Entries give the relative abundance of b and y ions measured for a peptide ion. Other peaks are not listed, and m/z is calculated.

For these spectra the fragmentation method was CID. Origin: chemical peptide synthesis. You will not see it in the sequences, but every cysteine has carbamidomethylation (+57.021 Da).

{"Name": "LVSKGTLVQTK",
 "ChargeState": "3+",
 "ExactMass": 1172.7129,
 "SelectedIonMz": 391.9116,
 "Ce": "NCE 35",
 "data": {"147.113": [1, "y1"], "188.613": [1, "y3(2+)"], "213.160": [15, "b2"], "214.647": [1, "b4(2+)"], "238.147": [1, "y4(2+)"], "243.158": [1, "b5(2+)"], "248.160": [1, "y2"], "293.682": [1, "b6(2+)"], "294.689": [2, "y5(2+)"], "300.192": [1, "b3"], "345.213": [1, "y6(2+)"], "350.224": [2, "b7(2+)"], "376.219": [4, "y3"], "399.758": [1, "b8(2+)"], "428.287": [1, "b4"], "437.771": [1, "y8(2+)"], "463.787": [2, "b9(2+)"], "475.287": [6, "y4"], "481.287": [100, "y9(2+)"], "485.308": [1, "b5"], "514.311": [1, "b10(2+)"], "530.822": [36, "y10(2+)"], "586.356": [2, "b6"], "588.372": [1, "y5"], "689.419": [1, "y6"], "699.440": [2, "b7"], "746.441": [2, "y7"], "798.508": [1, "b8"], "874.536": [1, "y8"]}}

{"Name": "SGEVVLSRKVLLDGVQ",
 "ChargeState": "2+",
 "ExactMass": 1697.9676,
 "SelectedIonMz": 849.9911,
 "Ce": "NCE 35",
 "data": {"246.145": [1, "y2"], "274.103": [4, "b3"], "303.166": [1, "y3"], "373.172": [9, "b4"], "418.193": [4, "y4"], "436.266": [1, "y8(2+)"], "472.240": [7, "b5"], "478.780": [1, "b9(2+)"], "514.317": [1, "y9(2+)"], "528.314": [3, "b10(2+)"], "531.277": [5, "y5"], "584.856": [3, "b11(2+)"], "585.324": [8, "b6"], "614.375": [2, "y11(2+)"], "641.398": [4, "b12(2+)"], "644.361": [10, "y6"], "663.909": [4, "y12(2+)"], "672.356": [2, "b7"], "698.912": [100, "b13(2+)"], "713.443": [9, "y13(2+)"], "727.422": [5, "b14(2+)"], "743.430": [3, "y7"], "776.956": [31, "b15(2+)"], "777.964": [3, "y14(2+)"], "828.457": [11, "b8"], "871.525": [2, "y8"], "956.552": [12, "b9"], "1027.626": [6, "y9"], "1055.621": [33, "b10"], "1114.658": [10, "y10"], "1168.705": [26, "b11"], "1227.742": [8, "y11"], "1281.789": [23, "b12"], "1326.810": [4, "y12"], "1396.816": [8, "b13"], "1425.879": [1, "y13"], "1453.837": [1, "b14"], "1552.906": [2, "b15"], "1554.921": [1, "y14"]}}

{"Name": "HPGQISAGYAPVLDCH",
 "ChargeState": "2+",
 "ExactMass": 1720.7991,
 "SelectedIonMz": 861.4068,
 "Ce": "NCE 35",
 "data": {"292.140": [1, "b3"], "316.107": [11, "y2"], "420.199": [1, "b4"], "431.134": [10, "y3"], "456.222": [1, "b9(2+)"], "491.741": [1, "b10(2+)"], "516.234": [1, "y9(2+)"], "533.283": [4, "b5"], "540.267": [1, "b11(2+)"], "544.218": [14, "y4"], "551.753": [1, "y10(2+)"], "589.801": [1, "b12(2+)"], "595.269": [1, "y11(2+)"], "620.315": [2, "b6"], "643.287": [2, "y5"], "646.343": [1, "b13(2+)"], "651.811": [1, "y12(2+)"], "691.352": [5, "b7"], "740.340": [54, "y6"], "744.351": [1, "y14(2+)"], "748.374": [5, "b8"], "783.872": [4, "b15(2+)"], "792.877": [100, "y15(2+)"], "811.377": [23, "y7"], "911.437": [15, "b9"], "974.440": [5, "y8"], "982.474": [30, "b10"], "1031.462": [15, "y9"], "1079.527": [1, "b11"], "1102.499": [8, "y10"], "1178.595": [12, "b12"], "1189.531": [14, "y11"], "1291.679": [9, "b13"], "1302.615": [5, "y12"], "1406.706": [13, "b14"], "1430.673": [6, "y13"], "1487.695": [70, "y14"], "1566.737": [8, "b15"], "1584.748": [1, "y15"]}}

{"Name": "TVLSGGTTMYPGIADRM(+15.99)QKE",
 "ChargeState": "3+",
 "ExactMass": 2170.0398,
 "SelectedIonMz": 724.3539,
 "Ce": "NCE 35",
 "data": {"276.128": [1, "y4(2+)"], "276.155": [1, "y2"], "314.207": [3, "b3"], "354.179": [1, "y5(2+)"], "401.239": [2, "b4"], "404.214": [1, "y3"], "447.211": [1, "y7(2+)"], "458.261": [1, "b5"], "503.753": [1, "y8(2+)"], "515.282": [1, "b6"], "532.264": [1, "y9(2+)"], "551.249": [1, "y4"], "580.790": [2, "y10(2+)"], "616.330": [1, "b7"], "662.322": [2, "y11(2+)"], "707.350": [2, "y5"], "717.378": [1, "b8"], "727.842": [1, "y12(2+)"], "778.366": [9, "y13(2+)"], "810.906": [1, "b16(2+)"], "822.377": [1, "y6"], "828.890": [6, "y14(2+)"], "848.418": [2, "b9"], "857.400": [16, "y15(2+)"], "884.424": [1, "b17(2+)"], "885.911": [40, "y16(2+)"], "893.415": [1, "y7"], "929.427": [54, "y17(2+)"], "948.453": [1, "b18(2+)"], "985.969": [100, "y18(2+)"], "1006.499": [1, "y8"], "1011.482": [1, "b10"], "1012.501": [2, "b19(2+)"], "1035.503": [1, "y19(2+)"], "1063.520": [1, "y9"], "1108.534": [1, "b11"], "1160.573": [1, "y10"], "1165.556": [1, "b12"], "1278.640": [1, "b13"], "1323.636": [1, "y11"], "1454.677": [1, "y12"], "1464.704": [1, "b15"]}}